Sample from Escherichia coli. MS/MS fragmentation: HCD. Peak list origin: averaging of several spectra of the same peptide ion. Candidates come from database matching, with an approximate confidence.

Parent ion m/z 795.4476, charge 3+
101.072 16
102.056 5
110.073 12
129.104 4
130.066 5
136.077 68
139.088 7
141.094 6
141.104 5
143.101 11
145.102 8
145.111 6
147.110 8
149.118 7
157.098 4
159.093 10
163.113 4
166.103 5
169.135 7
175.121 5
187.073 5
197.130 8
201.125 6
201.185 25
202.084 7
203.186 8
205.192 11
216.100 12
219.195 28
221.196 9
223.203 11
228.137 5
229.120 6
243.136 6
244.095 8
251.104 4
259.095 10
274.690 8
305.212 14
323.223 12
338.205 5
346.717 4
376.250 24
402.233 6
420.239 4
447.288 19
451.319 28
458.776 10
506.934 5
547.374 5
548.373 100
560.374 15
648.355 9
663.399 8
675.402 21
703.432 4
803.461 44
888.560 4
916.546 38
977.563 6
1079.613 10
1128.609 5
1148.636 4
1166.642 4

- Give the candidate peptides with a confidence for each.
  [iTRAQ8plex]-AALDQLYSQLSNLDPK[iTRAQ8plex], 0.99

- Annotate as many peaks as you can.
  y2 (548.373), immonium Y (136.077), b5 (803.461), b6 (916.546), y1 (451.319), b1 (376.250), b4 (675.402), b2 (447.288), immonium Q (101.072), b3 (560.374), cleaved tag (305.212), SQ internal (216.100), b7 (1079.613), DQ internal (244.095), y3 (663.399), y2++ (274.690), SN internal (202.084), LD internal (229.120), y6 (977.563), LS internal (201.125), NL internal (228.137), YS internal (251.104), b8-H2O (1148.636), a6 (888.560), b8 (1166.642)

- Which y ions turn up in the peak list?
  y1, y2, y3 and y6.